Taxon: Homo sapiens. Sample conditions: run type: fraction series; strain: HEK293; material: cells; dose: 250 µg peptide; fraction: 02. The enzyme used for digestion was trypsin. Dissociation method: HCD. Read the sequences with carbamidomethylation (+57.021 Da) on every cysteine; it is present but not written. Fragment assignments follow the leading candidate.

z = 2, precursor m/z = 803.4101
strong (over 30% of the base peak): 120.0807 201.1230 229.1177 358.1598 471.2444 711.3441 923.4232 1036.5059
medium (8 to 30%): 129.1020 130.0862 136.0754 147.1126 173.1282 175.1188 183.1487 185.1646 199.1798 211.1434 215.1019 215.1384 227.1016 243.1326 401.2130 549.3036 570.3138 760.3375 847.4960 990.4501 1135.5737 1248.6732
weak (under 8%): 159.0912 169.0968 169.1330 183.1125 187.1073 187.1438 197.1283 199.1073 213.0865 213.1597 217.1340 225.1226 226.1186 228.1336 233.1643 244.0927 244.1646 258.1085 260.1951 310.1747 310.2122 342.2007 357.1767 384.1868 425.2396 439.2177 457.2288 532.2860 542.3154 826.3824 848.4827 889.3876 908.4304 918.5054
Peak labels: 175.12 y(1) | 401.21 y(3) | 711.34 y(5) | 923.42 y(7) | 1036.51 y(8) | 1135.57 y(9) | 229.12 b(2) | 358.16 b(3) | 471.24 b(4) | 570.31 b(5) | 384.19 y(3)-NH3 | 201.12 a(2) | 542.32 a(5) | 183.15 int. LP-CO | 185.16 int. LV-CO | 199.11 int. PE-CO | 211.14 int. LP | 213.09 int. PD | 213.16 int. LV | 215.14 int. LQ(+0.98)-CO | 227.10 int. PE | 243.13 int. LQ(+0.98) | 310.21 int. VLP | 342.20 int. Q(+0.98)LV | 425.24 int. VLPD | 120.08 F immonium | 136.08 Y immonium
Proposed sequence: DLQ(+0.98)LVLPDYFPER, very high
Mods: deamidation on Q3
Elemental formula: C75H112N16O23
Calculated monoisotopic mass: 1604.8086 Da
Precursor error: -1.9 ppm
Matched intensity: 69%
Cleavages seen: 8 of 12
Taxon: Homo sapiens